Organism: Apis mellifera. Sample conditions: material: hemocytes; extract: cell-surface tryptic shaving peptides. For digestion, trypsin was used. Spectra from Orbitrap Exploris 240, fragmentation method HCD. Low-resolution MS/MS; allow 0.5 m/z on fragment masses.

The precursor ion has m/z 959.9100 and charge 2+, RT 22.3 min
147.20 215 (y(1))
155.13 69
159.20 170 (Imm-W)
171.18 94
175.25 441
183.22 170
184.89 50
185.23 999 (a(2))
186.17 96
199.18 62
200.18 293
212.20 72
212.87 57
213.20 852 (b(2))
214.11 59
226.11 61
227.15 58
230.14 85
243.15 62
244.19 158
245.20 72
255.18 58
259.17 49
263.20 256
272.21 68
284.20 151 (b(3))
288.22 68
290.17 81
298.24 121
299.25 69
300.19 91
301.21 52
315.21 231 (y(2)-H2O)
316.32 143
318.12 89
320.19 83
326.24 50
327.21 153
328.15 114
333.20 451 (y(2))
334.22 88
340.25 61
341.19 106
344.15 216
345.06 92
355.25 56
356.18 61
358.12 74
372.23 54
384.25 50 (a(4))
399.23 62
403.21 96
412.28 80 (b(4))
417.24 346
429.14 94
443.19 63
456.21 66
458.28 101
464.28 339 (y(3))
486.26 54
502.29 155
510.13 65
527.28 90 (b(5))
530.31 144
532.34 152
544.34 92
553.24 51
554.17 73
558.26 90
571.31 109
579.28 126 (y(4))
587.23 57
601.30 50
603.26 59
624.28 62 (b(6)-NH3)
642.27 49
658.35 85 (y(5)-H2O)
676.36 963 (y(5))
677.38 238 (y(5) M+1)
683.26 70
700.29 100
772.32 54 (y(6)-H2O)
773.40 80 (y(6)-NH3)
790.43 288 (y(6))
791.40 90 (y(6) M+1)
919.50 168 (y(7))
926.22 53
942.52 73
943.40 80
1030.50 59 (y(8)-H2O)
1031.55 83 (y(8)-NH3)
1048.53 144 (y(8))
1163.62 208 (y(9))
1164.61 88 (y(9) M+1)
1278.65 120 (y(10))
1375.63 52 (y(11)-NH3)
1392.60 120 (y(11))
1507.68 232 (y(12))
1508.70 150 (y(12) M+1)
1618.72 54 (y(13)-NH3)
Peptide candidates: {"LVAQDNDDEENPDMWK": "99%"}
Mods: none
Precursor error: +0.2 ppm
Matched intensity: 51%
Backbone bonds with an ion: 14 of 15
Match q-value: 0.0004
Protein match: Vesicle-associated membrane protein-associated protein B (409934, A0A7M7R435)
Position in protein: 94-109